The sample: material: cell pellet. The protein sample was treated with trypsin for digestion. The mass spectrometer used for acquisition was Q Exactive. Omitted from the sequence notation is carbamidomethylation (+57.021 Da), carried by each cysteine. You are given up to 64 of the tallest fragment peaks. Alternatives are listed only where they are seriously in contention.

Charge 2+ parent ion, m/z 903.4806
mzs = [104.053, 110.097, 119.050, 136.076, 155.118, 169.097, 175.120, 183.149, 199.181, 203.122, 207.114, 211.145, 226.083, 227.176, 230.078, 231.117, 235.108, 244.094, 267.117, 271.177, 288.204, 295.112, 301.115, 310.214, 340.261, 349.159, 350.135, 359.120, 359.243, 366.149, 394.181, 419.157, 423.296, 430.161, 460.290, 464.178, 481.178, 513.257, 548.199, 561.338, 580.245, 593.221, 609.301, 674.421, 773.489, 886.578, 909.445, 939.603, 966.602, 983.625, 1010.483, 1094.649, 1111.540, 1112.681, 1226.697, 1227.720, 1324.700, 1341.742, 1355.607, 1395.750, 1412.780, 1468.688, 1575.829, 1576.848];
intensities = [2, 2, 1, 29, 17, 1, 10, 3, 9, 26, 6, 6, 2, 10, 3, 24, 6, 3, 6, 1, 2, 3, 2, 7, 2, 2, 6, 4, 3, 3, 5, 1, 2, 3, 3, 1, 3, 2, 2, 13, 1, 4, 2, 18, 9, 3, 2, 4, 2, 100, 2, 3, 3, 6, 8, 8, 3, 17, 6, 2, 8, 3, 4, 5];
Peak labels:
| m/z | ion |
|---|---|
| 175.120 | y1 +R |
| 288.204 | y2 +I |
| 359.243 | y3 +A |
| 460.290 | y4 +T |
| 561.338 | y5 +T |
| 674.421 | y6 +I |
| 773.489 | y7 +V |
| 886.578 | y8 +L |
| 983.625 | y9 +P |
| 1112.681 | y10 +E |
| 1341.742 | y12 +DN |
| 1412.780 | y13 +A |
| 1575.829 | y14 +Y |
| 231.117 | b2 +VM |
| 394.181 | b3 +Y |
| 580.245 | b5 +AD |
| 271.177 | y2-NH3 |
| 966.602 | y9-NH3 |
| 1395.750 | y13-NH3 |
| 203.122 | a2 |
| 183.149 | int PL-CO |
| 207.114 | int YA-CO |
| 211.145 | int PL |
| 226.083 | int NE-H2O |
| 230.078 | int DN |
| 235.108 | int YA |
| 244.094 | int NE |
| 267.117 | int MY-CO |
| 295.112 | int MY |
| 301.115 | int ADN |
| 310.214 | int PLV |
| 350.135 | int YAD |
| 359.120 | int DNE |
| 366.149 | int MYA |
| 423.296 | int PLVI |
| 430.161 | int ADNE |
| 464.178 | int YADN |
| 481.178 | int MYAD |
| 104.053 | M immonium |
| 136.076 | Y immonium |
Ranking: {"VMYADNEPLVITTAIR": "secure"}
Elemental formula: C80H132N20O25S; Theoretical neutral mass: 1804.9393 Da; Backbone bonds with an ion: 14 of 15; Source protein: HEAT repeat domain-containing protein (FUT82_09015, A0A0B7GSG4); Observed mass: 1804.947 Da; Order not fixed by the main ion series: V1-M2
Likely co-fragmented peptide: LIILEDTTSNVTGFER, 2+, precursor 904.48. Ions: b2 227.176, b3 340.261, y5 609.301, y8 909.445, y10 1111.540, y12 1355.607, y13 1468.688